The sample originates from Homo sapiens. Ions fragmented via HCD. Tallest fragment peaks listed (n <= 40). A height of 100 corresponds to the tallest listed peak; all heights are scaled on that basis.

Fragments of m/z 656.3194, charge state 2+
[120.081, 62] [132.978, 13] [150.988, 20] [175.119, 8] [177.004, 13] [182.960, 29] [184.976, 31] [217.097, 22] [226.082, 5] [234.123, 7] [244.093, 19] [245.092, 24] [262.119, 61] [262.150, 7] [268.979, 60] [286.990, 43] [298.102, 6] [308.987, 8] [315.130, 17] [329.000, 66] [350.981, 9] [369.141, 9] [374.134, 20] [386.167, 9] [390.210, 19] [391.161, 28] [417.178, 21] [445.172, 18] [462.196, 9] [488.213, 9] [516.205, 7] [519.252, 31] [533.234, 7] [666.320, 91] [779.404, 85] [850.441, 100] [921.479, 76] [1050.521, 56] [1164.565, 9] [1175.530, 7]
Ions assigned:
175.119,y1 +R
262.150,y2 +S
390.210,y3 +Q
519.252,y4 +E
666.320,y5 +F
779.404,y6 +L
850.441,y7 +A
921.479,y8 +A
1050.521,y9 +E
1164.565,y10 +N
262.119,b2 +FN
391.161,b3 +E
462.196,b4 +A
533.234,b5 +A
245.092,b2-NH3
374.134,b3-NH3
445.172,b4-NH3
516.205,b5-NH3
234.123,a2
226.082,int. NE-H2O
244.093,int. NE
315.130,int. NEA
386.167,int. NEAA
120.081,imm F
Proposed peptide: FNEAALFEQSR (0.99)
Formula: C58H86N16O19
Monoisotopic mass: 1310.6255 Da
Mass error: -1.0 ppm
Cleavages seen: 10 of 10
Protein's organism: Homo sapiens
Observed mass: 1310.624 Da
Stretches of unproven order: none